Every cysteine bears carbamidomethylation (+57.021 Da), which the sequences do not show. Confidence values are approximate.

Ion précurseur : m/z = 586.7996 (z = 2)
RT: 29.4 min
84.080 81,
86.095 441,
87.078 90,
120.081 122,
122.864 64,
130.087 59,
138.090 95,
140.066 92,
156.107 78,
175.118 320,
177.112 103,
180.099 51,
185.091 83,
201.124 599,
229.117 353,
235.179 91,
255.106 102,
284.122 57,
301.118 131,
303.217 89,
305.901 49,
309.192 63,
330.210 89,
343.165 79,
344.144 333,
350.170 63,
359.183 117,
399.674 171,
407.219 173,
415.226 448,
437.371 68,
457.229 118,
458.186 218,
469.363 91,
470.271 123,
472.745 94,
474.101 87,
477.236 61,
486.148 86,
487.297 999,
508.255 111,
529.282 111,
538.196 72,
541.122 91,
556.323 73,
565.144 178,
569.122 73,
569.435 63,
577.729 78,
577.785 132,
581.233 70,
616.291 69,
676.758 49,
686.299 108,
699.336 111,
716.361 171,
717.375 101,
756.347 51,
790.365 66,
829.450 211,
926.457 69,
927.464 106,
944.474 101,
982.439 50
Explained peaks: 487.297 y4+; 201.124 a2+; 415.226 y7++; 86.095 imm. L/I; 229.117 b2+; 344.144 b3+; 175.118 y1+; 458.186 internal DLND; 829.450 y7+; 716.361 y6+; 577.785 precursor-H2O++; 470.271 y4-NH3+; 457.229 b4+; 699.336 y6-NH3+; 529.282 y9++; 686.299 b6+; 944.474 y8+; 472.745 y8++; 185.091 internal PS; 84.080 imm. K-NH3; 926.457 y8-H2O+; 350.170 y6-NH3++
Best hit: DLDLNDPSKR (0.99)
PTMs: none | Precursor error: +1.1 ppm | Explained intensity: 59% | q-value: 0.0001 | From protein: Large ribosomal subunit protein uL1 (rpl1P, I3R885) | Organism: Haloferax mediterranei

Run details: organism=Haloferax mediterranei ATCC 33500. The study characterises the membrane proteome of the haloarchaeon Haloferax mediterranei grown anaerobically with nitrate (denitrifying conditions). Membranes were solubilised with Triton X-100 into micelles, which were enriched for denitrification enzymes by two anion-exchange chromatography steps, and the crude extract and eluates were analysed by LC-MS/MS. The proteins were cleaved with trypsin. Note that fragmentation was by CID.